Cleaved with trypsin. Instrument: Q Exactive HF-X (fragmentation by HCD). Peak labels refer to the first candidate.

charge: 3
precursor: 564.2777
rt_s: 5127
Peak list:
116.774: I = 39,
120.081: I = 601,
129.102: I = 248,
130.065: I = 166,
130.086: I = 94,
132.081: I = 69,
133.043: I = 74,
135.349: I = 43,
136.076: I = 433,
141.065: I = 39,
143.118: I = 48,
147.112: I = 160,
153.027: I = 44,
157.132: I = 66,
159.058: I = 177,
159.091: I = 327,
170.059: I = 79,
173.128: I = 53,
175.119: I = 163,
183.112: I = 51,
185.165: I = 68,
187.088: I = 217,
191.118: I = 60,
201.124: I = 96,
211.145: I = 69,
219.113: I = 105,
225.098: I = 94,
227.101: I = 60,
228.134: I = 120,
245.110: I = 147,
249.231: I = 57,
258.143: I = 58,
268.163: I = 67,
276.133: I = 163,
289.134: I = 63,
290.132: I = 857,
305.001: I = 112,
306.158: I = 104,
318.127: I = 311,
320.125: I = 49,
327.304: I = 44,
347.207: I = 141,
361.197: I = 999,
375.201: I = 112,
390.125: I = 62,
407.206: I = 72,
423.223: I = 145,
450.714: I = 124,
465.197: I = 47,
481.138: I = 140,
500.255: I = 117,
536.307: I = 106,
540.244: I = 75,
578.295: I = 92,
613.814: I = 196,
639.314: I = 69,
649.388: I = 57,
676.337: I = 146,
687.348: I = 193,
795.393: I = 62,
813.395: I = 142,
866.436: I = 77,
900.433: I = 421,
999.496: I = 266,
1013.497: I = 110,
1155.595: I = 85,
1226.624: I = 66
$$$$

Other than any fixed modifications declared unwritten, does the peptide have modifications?
The answer is no.

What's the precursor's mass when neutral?
Result 1689.811 Da; calc: (m/z − 1.00728) × 3.

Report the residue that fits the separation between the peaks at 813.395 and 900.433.
The residue mass of serine (S) is 87.032, which matches the gap of 87.038.

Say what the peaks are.
175.119,y1 +R
361.197,y2 +W
676.337,y5 +SLD
813.395,y6 +H
407.206,y6++
900.433,y7 +S
450.714,y7++
999.496,y8 +V
500.255,y8++
1155.595,y10 +GV
578.295,y10++
1226.624,y11 +A
613.814,y11++
687.348,y12++ +F
318.127,b2 +MW
465.197,b3 +F
795.393,y6-H2O
290.132,a2
173.128,int. SL-CO
183.112,int. SL-H2O
191.118,int. FA-CO
201.124,int. SL
219.113,int. FA
225.098,int. SH
228.134,int. AGV
276.133,int. FAG
375.201,int. FAGV
120.081,immonium F
159.091,immonium W

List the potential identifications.
MWFAGVVSHSLDWR (confidence 0.99)

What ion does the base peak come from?
At m/z 361.197: y2, corresponding to the last 2 residues (WR), charge 1+.

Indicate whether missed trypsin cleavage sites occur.
No site was missed.